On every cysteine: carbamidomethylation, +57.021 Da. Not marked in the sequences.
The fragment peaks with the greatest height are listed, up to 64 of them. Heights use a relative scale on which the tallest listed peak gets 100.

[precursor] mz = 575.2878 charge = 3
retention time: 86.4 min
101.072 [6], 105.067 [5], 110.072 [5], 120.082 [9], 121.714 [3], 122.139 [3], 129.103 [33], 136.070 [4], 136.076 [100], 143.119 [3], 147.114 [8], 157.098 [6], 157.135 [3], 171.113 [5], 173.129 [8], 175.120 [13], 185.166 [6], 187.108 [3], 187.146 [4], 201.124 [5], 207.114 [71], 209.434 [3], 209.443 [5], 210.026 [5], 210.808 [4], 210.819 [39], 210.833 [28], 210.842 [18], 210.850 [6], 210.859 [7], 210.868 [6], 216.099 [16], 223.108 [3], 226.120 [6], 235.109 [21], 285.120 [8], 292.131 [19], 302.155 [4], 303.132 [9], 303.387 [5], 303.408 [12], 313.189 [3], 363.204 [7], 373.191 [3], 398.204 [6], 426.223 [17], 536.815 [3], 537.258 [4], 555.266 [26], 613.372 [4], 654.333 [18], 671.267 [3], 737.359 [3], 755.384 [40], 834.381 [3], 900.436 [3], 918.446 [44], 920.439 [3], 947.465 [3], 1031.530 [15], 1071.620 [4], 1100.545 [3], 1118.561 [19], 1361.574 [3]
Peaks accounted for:
175.120: y1
426.223: y4
555.266: y5
654.333: y6
755.384: y7
918.446: y8
1031.530: y9
1118.561: y10
235.109: b2
292.131: b3
537.258: y5-H2O
900.436: y8-H2O
1100.545: y10-H2O
373.191: b4-H2O
207.114: a2
129.103: int GV-CO
157.098: int GV
173.129: int SL-CO
187.108: int VS
201.124: int SL
216.099: int SQ
285.120: int SQS-H2O
303.132: int SQS
101.072: imm Q
110.072: imm H
136.076: imm Y
Peptide: AYGVSQSLYTVEGGHR (almost certain)
Modifications: none | Calculated mass: 1722.8325 Da | Bonds covered: 10 of 15 | Protein match: Prohibitin (Phb2, A8DYI6) | Organism: Drosophila melanogaster | Measured neutral mass: 1722.842 Da | Peptide ends: one end was not made by the enzyme | Stretches of unproven order: A1-Y2, V4-Q6, G13-H15

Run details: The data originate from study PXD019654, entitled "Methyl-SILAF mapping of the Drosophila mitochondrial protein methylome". Source species: Drosophila melanogaster. The protease used was trypsin. The spectra were recorded with HCD fragmentation.